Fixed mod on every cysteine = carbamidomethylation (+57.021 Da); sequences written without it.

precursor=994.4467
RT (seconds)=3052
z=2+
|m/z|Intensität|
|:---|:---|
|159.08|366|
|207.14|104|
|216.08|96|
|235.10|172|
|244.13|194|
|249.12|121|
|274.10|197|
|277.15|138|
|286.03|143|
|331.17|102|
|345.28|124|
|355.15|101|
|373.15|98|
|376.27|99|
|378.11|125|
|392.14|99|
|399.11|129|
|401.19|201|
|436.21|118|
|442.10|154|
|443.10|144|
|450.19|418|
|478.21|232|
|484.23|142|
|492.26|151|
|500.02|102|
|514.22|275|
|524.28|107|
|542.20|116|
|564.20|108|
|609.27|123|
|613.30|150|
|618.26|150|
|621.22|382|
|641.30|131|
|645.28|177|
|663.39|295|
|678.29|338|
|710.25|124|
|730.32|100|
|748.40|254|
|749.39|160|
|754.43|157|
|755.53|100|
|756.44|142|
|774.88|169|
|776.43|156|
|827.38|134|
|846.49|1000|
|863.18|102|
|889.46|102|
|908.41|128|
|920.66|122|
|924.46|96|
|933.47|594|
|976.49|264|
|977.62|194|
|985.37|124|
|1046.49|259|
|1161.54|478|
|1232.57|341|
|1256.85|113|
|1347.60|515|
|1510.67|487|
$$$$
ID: FSGWYDADLSPAGHEEAK(+8) [99%]
Chemical formula: C83[13C]6H122N20[15N]2O30 | Share of listed intensity explained: 53% | Bond coverage: 13 of 17 | Protein: Phosphoglycerate mutase 1 (PGAM1, P18669) | Residues: 22-39 | Species: Homo sapiens | Residues whose order the peaks leave open: F1-S2, G3-W4, E16-K18
What each peak is: 355.15: y3+; 484.23: y4+; 621.22: y5+; 678.29: y6+; 749.39: y7+; 846.49: y8+; 933.47: y9+; 1046.49: y10+; 1161.54: y11+; 1232.57: y12+; 1347.60: y13+; 1510.67: y14+; 235.10: b2+; 478.21: b4+; 641.30: b5+; 827.38: b7+; 274.10: b3-H2O+; 207.14: a2+; 450.19: a4+; 613.30: a5+; 985.37: p-H2O++; 159.08: imm(W)

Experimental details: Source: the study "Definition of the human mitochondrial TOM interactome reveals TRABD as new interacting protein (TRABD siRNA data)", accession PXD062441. Taxon: Homo sapiens. Digestion: trypsin. Instrument: Orbitrap Ascend; fragmentation: HCD. Fragment tolerance: 0.5 m/z.